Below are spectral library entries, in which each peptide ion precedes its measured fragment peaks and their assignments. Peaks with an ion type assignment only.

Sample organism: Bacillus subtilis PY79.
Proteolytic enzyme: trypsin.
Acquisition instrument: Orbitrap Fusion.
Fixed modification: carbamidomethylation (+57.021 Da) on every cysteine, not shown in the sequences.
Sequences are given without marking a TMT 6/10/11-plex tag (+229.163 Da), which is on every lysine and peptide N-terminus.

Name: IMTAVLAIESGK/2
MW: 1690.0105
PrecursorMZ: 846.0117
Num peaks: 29
230.1710 100 cleaved tag
272.1611 3 TAV internal
315.2606 25 a1
343.2556 33 b1
376.2772 20 y1
433.2990 9 y2
446.3013 3 a2
474.2966 27 b2
520.3311 22 y3
547.3477 6 a3
557.3353 3 b3-H2O
575.3447 27 b3
618.3875 6 a4
628.3729 5 b4-H2O
646.3820 40 b4
649.3745 17 y4
717.4551 6 a5
745.4507 44 b5
762.4576 13 y5
833.4957 22 y6
858.5346 28 b6
929.5718 28 b7
946.5787 21 y7
1042.6556 8 b8
1045.6483 9 y8
1116.6862 8 y9
1171.7041 4 b9
1217.7321 6 y10
1348.7754 10 y11
Assignment confidence: very strong, 99%

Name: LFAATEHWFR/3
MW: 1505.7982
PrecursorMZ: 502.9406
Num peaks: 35
110.0715 69 imm. H
120.0810 28 imm. F
158.0927 7 y1-NH3
175.1193 29 y1
230.1708 73 cleaved tag
249.0988 9 EH-H2O internal
267.1097 7 EH internal
296.1517 7 HW-CO internal
305.1618 17 y2-NH3
315.2604 15 a1
322.1885 30 y2
324.1465 12 HW internal
343.2555 50 b1
462.3300 8 a2
490.3246 74 b2
491.2421 8 y3-NH3
508.2689 85 y3
533.3674 14 a3
561.3622 96 b3
604.4047 8 a4
628.3020 8 y4-NH3
632.3997 64 b4
645.3282 100 y4
705.4540 6 a5
715.4371 23 b5-H2O
733.4479 22 b5
756.3616 11 y5-H2O
774.3716 26 y5
834.4964 6 a6
844.4807 8 b6-H2O
862.4910 27 b6
875.4200 19 y6
946.4572 11 y7
1017.4935 8 y8
1164.5660 7 y9
Assignment confidence: very strong, 99%

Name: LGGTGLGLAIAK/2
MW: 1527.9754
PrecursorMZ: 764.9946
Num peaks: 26
230.1708 57 cleaved tag
315.2605 12 a1
343.2553 13 b1
376.2772 20 y1
400.2768 5 b2
447.3145 18 y2
457.2988 5 b3
530.3517 5 a4
558.3458 6 b4
560.3983 9 y3
615.3687 14 b5
631.4365 11 y4
700.4582 7 a6
728.4534 8 b6
744.5237 4 y5
755.9929 3 precursor-H2O++
785.4755 22 b7
801.5416 13 y6
870.5635 8 a8
898.5598 20 b8
969.5967 30 b9
971.6490 8 y8
1082.6824 12 b10
1153.7123 9 b11
1186.7386 8 y11
1528.9888 100 precursor
Assignment confidence: very strong, 99%